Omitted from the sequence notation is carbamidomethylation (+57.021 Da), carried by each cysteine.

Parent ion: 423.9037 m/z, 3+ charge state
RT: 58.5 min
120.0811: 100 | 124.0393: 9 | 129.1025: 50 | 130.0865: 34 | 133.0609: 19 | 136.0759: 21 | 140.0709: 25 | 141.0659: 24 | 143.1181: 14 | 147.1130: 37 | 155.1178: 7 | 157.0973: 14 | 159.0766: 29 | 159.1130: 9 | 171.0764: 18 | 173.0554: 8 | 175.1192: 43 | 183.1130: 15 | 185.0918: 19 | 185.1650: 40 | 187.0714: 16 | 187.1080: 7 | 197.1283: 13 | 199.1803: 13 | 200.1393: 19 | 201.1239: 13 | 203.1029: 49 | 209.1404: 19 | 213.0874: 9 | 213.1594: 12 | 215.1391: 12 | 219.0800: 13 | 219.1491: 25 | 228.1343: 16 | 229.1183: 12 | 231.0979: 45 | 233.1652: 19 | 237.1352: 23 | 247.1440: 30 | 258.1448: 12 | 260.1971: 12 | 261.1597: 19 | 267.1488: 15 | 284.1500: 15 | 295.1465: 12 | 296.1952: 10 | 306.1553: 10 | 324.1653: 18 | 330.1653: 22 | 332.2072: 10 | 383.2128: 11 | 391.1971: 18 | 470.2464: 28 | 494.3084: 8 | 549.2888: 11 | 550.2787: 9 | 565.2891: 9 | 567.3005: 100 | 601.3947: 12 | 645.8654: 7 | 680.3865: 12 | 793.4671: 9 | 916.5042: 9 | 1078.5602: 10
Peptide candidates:
#1 TEVFLLPSAHR (0.99)
Modified residues: none | Cleavages seen: 8 of 10 | Precursor neutral mass: 1268.689 Da | Residues the ladder does not order: T1-E2, A9-H10
Assignments:
m/z 120.0811: imm F
m/z 175.1192: y1+
m/z 203.1029: a2+
m/z 213.0874: b2-H2O+
m/z 231.0979: b2+
m/z 284.1500: y5++
m/z 295.1465: y2-NH3+
m/z 330.1653: b3+
m/z 383.2128: y3+
m/z 470.2464: y4+
m/z 549.2888: y5-H2O+
m/z 550.2787: y5-NH3+
m/z 567.3005: y5+
m/z 680.3865: y6+
m/z 793.4671: y7+

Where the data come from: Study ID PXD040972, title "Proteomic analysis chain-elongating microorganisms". Peptides were generated by digestion with trypsin. Instrument used: Q Exactive. Fragmentation used: HCD.